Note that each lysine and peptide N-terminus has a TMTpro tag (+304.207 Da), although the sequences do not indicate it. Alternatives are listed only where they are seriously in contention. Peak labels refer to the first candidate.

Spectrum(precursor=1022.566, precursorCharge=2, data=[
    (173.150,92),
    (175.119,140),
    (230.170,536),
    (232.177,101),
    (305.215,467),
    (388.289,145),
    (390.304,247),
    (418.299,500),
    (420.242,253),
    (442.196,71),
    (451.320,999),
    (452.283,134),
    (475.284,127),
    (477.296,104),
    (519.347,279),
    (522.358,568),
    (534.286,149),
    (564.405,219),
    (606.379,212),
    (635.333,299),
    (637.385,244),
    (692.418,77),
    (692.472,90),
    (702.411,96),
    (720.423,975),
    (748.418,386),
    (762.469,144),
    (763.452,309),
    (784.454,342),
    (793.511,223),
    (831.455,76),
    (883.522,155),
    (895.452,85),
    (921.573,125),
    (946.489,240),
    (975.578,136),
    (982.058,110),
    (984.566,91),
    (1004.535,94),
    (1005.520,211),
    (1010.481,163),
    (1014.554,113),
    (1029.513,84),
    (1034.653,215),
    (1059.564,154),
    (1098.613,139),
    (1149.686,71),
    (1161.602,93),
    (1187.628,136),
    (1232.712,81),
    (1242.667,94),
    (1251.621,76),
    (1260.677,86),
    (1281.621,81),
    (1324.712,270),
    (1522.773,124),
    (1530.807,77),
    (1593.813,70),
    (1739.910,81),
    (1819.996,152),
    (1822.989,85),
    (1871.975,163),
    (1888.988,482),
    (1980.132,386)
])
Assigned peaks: 451.320 is y1; 720.423 is a4; 305.215 is intact tag; 748.418 is b4; 635.333 is b3; 420.242 is b1; 793.511 is y4; 564.405 is y2; 1034.653 is y6; 1010.481 is b6; 1059.564 is b7-CH4SO; 534.286 is b2; 1187.628 is b8-CH4SO; 921.573 is y5; 895.452 is b5; 1232.712 is y8-CH4SO; 831.455 is b5-CH4SO; 1251.621 is b8; 1149.686 is y7; 1593.813 is b11
Peptide call: DNTIM[+15.9949]DLQTQLK
Confidence in the match: 0.99
Share of listed intensity explained: 39%; Bond coverage: 10 of 11; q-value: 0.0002; Protein: ELKS/Rab6-interacting/CAST family member 1 (Erc1, Q99MI1); Residues: 148-159; Neutral mass: 2043.117 Da; Order taken from the database: T9-Q10

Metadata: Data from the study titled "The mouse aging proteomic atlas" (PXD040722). The analysed material came from Mus musculus. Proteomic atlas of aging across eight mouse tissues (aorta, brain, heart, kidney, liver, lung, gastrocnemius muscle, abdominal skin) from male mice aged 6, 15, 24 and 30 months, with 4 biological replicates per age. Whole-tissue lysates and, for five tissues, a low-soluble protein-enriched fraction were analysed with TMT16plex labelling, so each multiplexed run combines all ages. Recorded for this sample: strain: C57BL/6J; genotype: wild type; mixed in run: ages 6, 15, 24 and 30 months. The digestion used trypsin. For these measurements the instrument was Orbitrap Fusion Lumos.